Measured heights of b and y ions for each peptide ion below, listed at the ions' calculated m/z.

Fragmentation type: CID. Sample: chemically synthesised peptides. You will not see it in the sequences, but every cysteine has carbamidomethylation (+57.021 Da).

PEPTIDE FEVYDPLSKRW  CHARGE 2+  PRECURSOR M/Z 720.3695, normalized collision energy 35
277.118 23 b2
361.198 4 y2
376.187 12 b3
393.735 11 y6++
451.248 3 y7++
489.293 7 y3
532.780 8 y8++
539.250 2 b4
576.325 8 y4
582.314 42 y9++
618.325 12 b10++
646.835 4 y10++
654.277 17 b5
689.409 5 y5
786.462 100 y6
864.414 2 b7
901.489 19 y7
951.446 1 b8
1064.552 18 y8
1163.621 8 y9

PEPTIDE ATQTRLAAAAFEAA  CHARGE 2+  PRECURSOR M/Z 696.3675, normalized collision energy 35
290.135 5 y3
437.203 23 y4
442.751 2 b9++
478.270 9 b10++
508.240 23 y5
546.296 1 y11++
551.804 15 b11++
558.299 6 b5
579.277 20 y6
610.325 5 y12++
616.325 91 b12++
650.314 23 y7
651.844 100 b13++
660.849 15 y13++
671.383 10 b6
721.352 4 y8
742.421 30 b7
813.458 34 b8
834.436 4 y9
884.495 60 b9
955.532 72 b10
990.537 2 y10
1102.600 19 b11
1231.643 3 b12

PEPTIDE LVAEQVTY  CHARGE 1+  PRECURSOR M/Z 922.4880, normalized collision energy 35
283.129 2 y2
284.197 2 b3
382.197 2 y3
413.239 4 b4
510.256 7 y4
541.298 36 b5
639.298 4 y5
640.366 100 b6
710.336 6 y6
741.414 73 b7

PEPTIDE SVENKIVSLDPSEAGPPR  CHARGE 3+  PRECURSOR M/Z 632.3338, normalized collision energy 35
249.145 16 y5++
316.150 7 b3
369.224 22 y3
385.724 2 b7++
405.709 87 y8++
426.246 31 y4
429.240 4 b8++
463.222 18 y9++
485.782 7 b9++
497.283 18 y5
519.764 7 y10++
543.295 53 b10++
558.288 4 b5
563.280 24 y11++
591.822 4 b11++
612.815 7 y12++
626.326 24 y6
669.357 7 y13++
671.372 7 b6
699.859 7 b13++
713.358 9 y7
733.404 4 y14++
735.378 24 b14++
763.888 31 b15++
770.441 29 b7
790.426 4 y15++
810.410 100 y8
812.415 7 b16++
854.947 31 y16++
857.473 9 b8
860.941 11 b17++
925.437 22 y9
970.557 13 b9
1085.584 27 b10

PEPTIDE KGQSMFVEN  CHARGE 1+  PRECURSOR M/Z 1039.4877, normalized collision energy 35
314.182 2 b3
401.214 2 b4
508.240 3 y4
532.255 12 b5
679.323 26 b6
726.313 2 y6
778.392 81 b7
854.371 4 y7
907.434 100 b8
911.393 11 y8

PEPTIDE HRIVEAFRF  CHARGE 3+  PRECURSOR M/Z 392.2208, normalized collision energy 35
147.587 9 b2++
166.086 9 y1
204.129 19 b3++
235.132 4 y3++
253.664 47 b4++
270.650 7 y4++
294.167 21 b2
318.185 100 b5++
322.187 18 y2
353.703 27 b6++
407.251 13 b3
427.238 7 b7++
469.256 39 y3
505.288 10 b8++
506.320 27 b4
519.298 58 y8++
540.293 74 y4
635.362 9 b5
669.336 38 y5
706.399 4 b6
768.404 4 y6
881.488 2 y7

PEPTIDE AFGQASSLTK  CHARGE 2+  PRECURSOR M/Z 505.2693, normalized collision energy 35
147.113 2 y1
219.113 25 b2
248.160 10 y2
268.158 7 y5++
276.134 21 b3
303.676 2 y6++
361.245 8 y3
367.706 6 y7++
396.217 11 y8++
404.193 17 b4
448.277 24 y4
469.751 22 y9++
475.230 20 b5
535.309 32 y5
562.262 4 b6
606.346 41 y6
649.294 12 b7
734.404 28 y7
762.378 8 b8
791.426 100 y8
863.426 9 b9

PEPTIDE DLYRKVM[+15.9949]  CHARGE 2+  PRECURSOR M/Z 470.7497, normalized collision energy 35
166.053 11 y1
229.118 5 b2
265.122 6 y2
356.694 20 y5++
388.227 23 b6++
392.182 1 b3
393.217 4 y3
413.236 100 y6++
548.283 5 b4
549.318 6 y4
676.378 15 b5
712.381 16 y5
775.446 19 b6